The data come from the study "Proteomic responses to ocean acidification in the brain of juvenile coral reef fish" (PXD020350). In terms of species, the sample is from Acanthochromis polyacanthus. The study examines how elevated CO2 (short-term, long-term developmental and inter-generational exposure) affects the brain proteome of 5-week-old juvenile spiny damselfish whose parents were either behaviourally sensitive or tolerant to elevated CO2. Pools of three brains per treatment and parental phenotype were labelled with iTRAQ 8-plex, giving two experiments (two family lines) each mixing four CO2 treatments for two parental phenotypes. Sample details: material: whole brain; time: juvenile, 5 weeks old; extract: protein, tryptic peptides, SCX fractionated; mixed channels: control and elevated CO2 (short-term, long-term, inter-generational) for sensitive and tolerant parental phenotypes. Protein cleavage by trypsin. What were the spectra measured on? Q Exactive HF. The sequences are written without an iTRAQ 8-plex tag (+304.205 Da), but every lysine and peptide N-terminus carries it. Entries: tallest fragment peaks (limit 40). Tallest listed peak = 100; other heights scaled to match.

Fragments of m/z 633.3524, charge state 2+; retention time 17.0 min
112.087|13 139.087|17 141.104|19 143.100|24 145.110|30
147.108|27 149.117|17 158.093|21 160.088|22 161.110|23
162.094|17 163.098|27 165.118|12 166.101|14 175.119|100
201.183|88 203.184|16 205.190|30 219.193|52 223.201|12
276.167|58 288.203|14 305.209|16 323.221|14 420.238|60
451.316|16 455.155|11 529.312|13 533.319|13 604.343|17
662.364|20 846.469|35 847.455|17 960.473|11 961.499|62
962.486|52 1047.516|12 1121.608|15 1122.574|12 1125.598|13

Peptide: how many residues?
It contains 8 residues.

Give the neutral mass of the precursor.
Take the m/z, subtract 1.00728, multiply what remains by 2, and you get 1264.690 Da.

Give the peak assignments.
175.12 is y1, 604.34 is y5, 846.47 is y7, 420.24 is b1, 533.32 is b2, 662.36 is b3, 158.09 is y1-17, 112.09 is immonium R-17, 305.21 is intact tag

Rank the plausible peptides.
DLELTSQR (99%)

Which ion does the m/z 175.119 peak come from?
It is y1 at m/z 175.119: the last residue (R), charge 1+.